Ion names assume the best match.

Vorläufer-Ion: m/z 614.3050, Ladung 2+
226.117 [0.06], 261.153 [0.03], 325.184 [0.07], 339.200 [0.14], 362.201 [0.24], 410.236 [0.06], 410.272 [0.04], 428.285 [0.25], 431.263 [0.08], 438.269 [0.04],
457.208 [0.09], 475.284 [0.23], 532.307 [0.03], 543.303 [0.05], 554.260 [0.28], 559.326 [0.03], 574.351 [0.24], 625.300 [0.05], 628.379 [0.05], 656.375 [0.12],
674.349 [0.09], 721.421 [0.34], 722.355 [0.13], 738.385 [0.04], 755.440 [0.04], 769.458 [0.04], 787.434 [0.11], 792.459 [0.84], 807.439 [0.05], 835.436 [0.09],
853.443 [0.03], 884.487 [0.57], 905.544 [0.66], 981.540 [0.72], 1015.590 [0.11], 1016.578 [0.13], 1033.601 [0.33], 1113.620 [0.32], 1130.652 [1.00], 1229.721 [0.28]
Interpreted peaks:
| m/z | ion |
|---|---|
| 428.285 | y4 |
| 543.303 | y5 |
| 674.349 | y6 |
| 787.434 | y7 |
| 884.487 | y8 |
| 981.540 | y9 |
| 554.260 | b5 |
| 410.272 | y4-H2O |
| 457.208 | internal-PLMD |
| 625.300 | internal-PLMDPA |
Rank 1: DMPPLMDPALK
Estimated probability: 99%
PTMs: none
Molecular formula: C54H90N12O16S2
Calculated monoisotopic mass: 1226.6039 Da
Intensity explained: 28%
Backbone bonds with an ion: 6 of 10
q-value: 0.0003
Protein match: Glutathione S-transferase theta-3 (Gstt3, Q99L20)
Neutral mass: 1226.595 Da
Residues the ladder does not order: D1-M2, P8-K11

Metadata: Sample source (organism): Mus musculus. Sample conditions: material: sperm from caudal epididymis; time: 8 weeks old; multiplexed genotypes: Tmem232 knockout and wild type. Protease for the digest: trypsin. Analysis was carried out on timsTOF Pro. These are deconvoluted peaks, so an ion of higher charge, the precursor included, can appear at its 1+ m/z.